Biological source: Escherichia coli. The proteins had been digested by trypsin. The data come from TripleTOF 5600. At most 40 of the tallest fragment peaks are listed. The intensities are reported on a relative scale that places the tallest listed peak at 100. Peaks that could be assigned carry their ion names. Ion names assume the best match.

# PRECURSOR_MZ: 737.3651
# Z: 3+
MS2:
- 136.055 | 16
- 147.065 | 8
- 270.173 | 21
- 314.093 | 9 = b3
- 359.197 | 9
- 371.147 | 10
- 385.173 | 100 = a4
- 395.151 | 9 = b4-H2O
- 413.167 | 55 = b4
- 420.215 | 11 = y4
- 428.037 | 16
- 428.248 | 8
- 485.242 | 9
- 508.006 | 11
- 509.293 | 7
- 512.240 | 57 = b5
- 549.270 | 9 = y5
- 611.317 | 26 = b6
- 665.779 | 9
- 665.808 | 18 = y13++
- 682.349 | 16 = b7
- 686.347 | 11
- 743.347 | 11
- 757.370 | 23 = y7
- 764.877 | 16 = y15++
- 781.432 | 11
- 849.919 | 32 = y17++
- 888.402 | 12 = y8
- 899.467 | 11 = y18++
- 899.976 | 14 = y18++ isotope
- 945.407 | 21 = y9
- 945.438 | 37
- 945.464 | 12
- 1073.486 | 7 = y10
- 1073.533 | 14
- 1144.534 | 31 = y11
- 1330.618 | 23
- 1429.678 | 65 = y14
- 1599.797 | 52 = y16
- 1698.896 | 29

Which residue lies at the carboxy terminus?
Arginine, written R.

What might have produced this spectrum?
(-17.03)-QSDVVVAVVGEAQGMAHEASSR, probability 0.99

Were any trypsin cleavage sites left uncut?
Missed sites: 0.